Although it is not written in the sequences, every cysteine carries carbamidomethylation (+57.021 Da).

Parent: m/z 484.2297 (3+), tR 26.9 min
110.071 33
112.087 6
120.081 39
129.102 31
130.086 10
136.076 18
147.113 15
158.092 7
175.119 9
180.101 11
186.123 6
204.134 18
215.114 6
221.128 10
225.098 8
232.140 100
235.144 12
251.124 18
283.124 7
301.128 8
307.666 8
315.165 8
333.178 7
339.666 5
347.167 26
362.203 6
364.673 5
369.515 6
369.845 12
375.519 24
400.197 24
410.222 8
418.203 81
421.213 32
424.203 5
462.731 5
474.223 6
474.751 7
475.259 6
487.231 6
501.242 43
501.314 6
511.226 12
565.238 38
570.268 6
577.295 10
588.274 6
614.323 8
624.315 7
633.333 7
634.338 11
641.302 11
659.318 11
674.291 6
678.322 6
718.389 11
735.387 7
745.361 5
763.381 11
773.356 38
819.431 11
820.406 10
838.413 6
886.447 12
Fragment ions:
* 175.12 = y1
* 232.14 = y2
* 347.17 = y3
* 418.20 = y4
* 565.24 = y5
* 283.12 = y5 2+
* 678.32 = y6
* 339.67 = y6 2+
* 400.20 = b3
* 487.23 = b4
* 588.27 = b5
* 659.32 = b6
* 773.36 = b7
* 886.45 = b8
* 158.09 = y1-NH3
* 215.11 = y2-NH3
* 501.24 = y5-CH4SO
* 251.12 = y5-CH4SO 2+
* 614.32 = y6-CH4SO
* 307.67 = y6-CH4SO 2+
* 570.27 = b5-H2O
* 641.30 = b6-H2O
* 235.14 = a2
* 745.36 = a7
* 225.10 = internal-HS
* 301.13 = internal-YH
* 110.07 = immonium H
* 112.09 = immonium R-NH3
* 136.08 = immonium Y
Candidate peptides: {"VYHSTANLM[+15.9949]ADGR": "99%"}
Modified residues: oxidation on M9
Elemental formula: C60H95N19O21S
Monoisotopic mass: 1449.6671 Da
Mass error: +0.1 ppm
Intensity explained: 59%
Bond coverage: 10 of 12
Source protein: Galactose oxidase-like Early set domain-containing protein (AXG93_4804s1150, A0A176VMA7)
Residues: 399-411

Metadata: The specimen is from Marchantia polymorpha. Sample conditions: run type: fraction series; material: thallus with rhizoids; pooled conditions: Tak-1, Tak-2, Mpfer-1, Mpmri-1; extract: strong cation exchange fractionation; fraction: SCX fraction 8. The protein sample was treated with trypsin for digestion. The spectra come from Q Exactive Plus, and fragmentation was by HCD.